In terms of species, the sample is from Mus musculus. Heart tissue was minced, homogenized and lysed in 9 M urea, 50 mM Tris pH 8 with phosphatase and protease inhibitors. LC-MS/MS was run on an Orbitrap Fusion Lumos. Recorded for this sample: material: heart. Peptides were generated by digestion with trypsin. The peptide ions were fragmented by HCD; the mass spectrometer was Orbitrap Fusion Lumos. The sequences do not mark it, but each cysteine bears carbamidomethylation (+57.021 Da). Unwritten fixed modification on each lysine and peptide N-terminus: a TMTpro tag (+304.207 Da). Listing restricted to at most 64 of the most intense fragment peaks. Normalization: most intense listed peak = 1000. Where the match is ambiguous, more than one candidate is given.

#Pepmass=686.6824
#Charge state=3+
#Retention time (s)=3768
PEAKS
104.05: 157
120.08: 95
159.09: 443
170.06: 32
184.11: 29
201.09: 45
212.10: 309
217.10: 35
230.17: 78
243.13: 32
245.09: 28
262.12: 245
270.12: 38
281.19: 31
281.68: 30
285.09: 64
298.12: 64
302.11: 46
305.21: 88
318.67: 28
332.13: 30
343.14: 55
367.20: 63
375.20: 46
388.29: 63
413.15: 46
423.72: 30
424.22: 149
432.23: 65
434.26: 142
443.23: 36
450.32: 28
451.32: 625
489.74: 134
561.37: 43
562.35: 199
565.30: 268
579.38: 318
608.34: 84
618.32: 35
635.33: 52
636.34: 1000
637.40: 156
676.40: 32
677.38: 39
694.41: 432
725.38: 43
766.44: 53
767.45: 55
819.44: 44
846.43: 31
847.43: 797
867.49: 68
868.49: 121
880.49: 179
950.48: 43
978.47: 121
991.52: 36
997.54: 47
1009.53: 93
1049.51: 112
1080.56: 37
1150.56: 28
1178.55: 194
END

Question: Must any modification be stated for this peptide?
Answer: None.

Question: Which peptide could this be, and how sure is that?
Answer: {"EMAPNMAEWDQK": "secure"}

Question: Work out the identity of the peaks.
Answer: {"451.32": "y1", "579.38": "y2", "694.41": "y3", "880.49": "y4", "1009.53": "y5", "1080.56": "y6", "434.26": "b1", "565.30": "b2", "636.34": "b3", "847.43": "b5", "978.47": "b6", "1049.51": "b7", "1178.55": "b8", "561.37": "y2-H2O", "562.35": "y2-NH3", "281.68": "y2-NH3++", "676.40": "y3-H2O", "677.38": "y3-NH3", "432.23": "y4-NH3++", "991.52": "y5-H2O", "618.32": "b3-H2O", "608.34": "a3", "819.44": "a5", "950.48": "a6", "1150.56": "a8", "184.11": "int PN-CO", "201.09": "int AE", "212.10": "int PN", "302.11": "int WD", "332.13": "int MAE", "343.14": "int PNM", "104.05": "Imm-M", "159.09": "Imm-W", "305.21": "intact tag"}

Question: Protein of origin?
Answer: Isobutyryl-CoA dehydrogenase, mitochondrial (Acad8, Q9D7B6), residues 57 to 68.

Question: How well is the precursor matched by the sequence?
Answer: With a calculated m/z of 686.6809, the error comes to +2.3 ppm.

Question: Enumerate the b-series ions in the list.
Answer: b1, b2, b3, b5, b6, b7 and b8.